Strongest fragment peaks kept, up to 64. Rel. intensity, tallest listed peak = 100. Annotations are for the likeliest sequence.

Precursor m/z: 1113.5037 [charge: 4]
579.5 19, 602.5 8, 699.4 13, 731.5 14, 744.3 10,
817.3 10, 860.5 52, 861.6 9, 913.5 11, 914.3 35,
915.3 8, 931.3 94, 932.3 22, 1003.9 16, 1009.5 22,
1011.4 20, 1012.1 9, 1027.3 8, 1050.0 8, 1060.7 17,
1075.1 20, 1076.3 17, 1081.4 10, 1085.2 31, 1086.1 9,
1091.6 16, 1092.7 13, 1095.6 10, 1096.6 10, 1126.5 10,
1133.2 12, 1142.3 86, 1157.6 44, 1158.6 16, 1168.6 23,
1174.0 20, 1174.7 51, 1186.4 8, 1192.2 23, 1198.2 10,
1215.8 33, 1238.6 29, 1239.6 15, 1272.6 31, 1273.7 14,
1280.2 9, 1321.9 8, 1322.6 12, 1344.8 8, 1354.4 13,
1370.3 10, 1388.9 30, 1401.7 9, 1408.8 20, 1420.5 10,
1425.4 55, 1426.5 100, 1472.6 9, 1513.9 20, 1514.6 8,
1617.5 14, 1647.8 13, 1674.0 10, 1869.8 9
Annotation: 579.5 is y10²⁺; 602.5 is y5; 731.5 is y6; 817.3 is b6; 860.5 is y7; 861.6 is y7+i; 914.3 is b7-NH3; 915.3 is b7-NH3+i; 931.3 is b7; 932.3 is b7+i; 1050.0 is y19²⁺; 1060.7 is y9; 1142.3 is y21²⁺; 1157.6 is y10; 1158.6 is y10+i; 1215.8 is y22²⁺; 1272.6 is y11; 1273.7 is y11+i; 1280.2 is y23²⁺; 1344.8 is y24²⁺; 1354.4 is b11; 1401.7 is y12; 1408.8 is y25²⁺; 1425.4 is b12 or b25²⁺; 1472.6 is y13; 1513.9 is y27²⁺; 1647.8 is b29²⁺
Call: YNM[Oxidation]DNYNPPQTAPIQEEFPSGPEITEAEDPTVEEENALR
Assignment confidence: 90%
Chemical formula: C191H284N48O73S; Monoisotopic mass: 4449.9707 Da; Share of listed intensity explained: 51%; Precursor neutral mass: 4449.986 Da; Stretches of unproven order: Y1-Y6, P8-T11, P13-I14, P19-S20, G21-E26, T31-V32, E35-R39

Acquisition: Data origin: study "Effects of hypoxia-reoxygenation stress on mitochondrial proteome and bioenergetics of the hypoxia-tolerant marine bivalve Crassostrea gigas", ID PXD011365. The sample originates from Magallana gigas. The proteins were cleaved with trypsin. Fragmentation: CID. Low-resolution MS/MS; allow 0.5 m/z on fragment masses.